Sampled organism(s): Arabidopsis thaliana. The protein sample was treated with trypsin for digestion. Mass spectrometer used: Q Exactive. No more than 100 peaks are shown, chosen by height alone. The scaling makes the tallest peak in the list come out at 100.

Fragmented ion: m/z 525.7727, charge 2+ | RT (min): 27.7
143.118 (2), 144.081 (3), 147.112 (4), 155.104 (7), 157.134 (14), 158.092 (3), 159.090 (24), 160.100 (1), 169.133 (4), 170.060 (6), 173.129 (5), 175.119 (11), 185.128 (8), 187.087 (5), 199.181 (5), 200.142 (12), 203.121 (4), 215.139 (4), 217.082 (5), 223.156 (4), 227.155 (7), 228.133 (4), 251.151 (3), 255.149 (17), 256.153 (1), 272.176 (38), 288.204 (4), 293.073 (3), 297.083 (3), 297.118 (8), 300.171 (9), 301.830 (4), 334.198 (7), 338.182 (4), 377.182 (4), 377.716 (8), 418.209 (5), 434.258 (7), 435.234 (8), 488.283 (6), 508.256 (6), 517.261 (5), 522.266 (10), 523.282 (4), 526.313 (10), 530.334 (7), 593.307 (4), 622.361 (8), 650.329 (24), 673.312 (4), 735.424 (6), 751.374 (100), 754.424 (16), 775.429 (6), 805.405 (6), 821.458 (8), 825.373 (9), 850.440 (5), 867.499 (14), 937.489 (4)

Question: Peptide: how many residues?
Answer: Number of residues: 9.

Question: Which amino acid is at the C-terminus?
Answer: Arginine, symbol R.

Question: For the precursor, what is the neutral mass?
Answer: Computed: 1049.531 Da. Method: (m/z − 1.00728) × 2.

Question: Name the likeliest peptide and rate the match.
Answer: WLTGASPYR
Reliability: high, 99%
Alternative assignments: none found

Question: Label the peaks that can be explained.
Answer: 175.119 y1; 338.182 y2; 435.234 y3; 522.266 y4; 593.307 y5; 650.329 y6; 751.374 y7; 300.171 b2; 158.092 y1-NH3; 418.209 y3-NH3; 272.176 a2; 517.261 p-NH3(2+); 215.139 int. LT; 159.090 imm W

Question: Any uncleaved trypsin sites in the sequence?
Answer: The peptide contains none.

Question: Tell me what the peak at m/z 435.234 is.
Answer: m/z 435.234 corresponds to y3, i.e. the last 3 residues (PYR), charge 1+.

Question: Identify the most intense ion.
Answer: m/z 751.374: y7, the last 7 residues (TGASPYR), charge 1+.

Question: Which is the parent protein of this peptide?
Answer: Mediator of RNA polymerase II transcription subunit 16 (MED16, F4JGZ1), residues 231 to 239 (not unique: other genes encoding it, 3).